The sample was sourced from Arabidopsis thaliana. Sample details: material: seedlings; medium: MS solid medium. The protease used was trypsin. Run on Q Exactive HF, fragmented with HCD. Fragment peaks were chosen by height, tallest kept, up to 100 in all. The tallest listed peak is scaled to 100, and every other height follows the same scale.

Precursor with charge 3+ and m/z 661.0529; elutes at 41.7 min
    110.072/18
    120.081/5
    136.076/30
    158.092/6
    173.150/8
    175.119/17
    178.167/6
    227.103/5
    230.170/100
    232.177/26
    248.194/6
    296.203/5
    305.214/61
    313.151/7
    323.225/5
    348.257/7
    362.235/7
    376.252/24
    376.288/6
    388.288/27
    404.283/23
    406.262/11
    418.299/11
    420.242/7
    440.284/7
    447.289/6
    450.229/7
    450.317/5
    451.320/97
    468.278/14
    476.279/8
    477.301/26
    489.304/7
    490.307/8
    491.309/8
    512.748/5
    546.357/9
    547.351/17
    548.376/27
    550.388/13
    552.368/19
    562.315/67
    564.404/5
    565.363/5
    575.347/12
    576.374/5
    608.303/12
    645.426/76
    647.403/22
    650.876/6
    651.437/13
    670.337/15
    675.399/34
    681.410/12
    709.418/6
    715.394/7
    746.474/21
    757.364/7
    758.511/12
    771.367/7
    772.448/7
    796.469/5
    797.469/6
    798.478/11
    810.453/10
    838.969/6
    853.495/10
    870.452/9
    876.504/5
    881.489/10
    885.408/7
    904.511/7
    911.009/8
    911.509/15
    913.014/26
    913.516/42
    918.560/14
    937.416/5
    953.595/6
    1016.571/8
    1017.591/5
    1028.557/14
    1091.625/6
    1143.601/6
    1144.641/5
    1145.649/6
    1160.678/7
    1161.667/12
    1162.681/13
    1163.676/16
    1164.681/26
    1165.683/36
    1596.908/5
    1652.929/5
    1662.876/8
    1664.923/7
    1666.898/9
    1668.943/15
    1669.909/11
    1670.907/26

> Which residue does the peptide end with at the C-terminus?
Lysine, written K.

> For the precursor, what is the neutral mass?
Result 1980.137 Da; calc: (m/z − 1.00728) × 3.

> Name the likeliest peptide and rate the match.
#1 [+304.2071]-TK[+304.2071]DFAEETK[+304.2071] | confident, 99%

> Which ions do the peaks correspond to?
120.081 is F immonium, 305.214 is whole tag, 406.262 is b1, 451.320 is y1, 477.301 is b3^2+, 552.368 is y2, 650.876 is b6^2+, 681.410 is y3, 715.394 is b7^2+, 810.453 is y4, 881.489 is y5, 953.595 is b3, 1028.557 is y6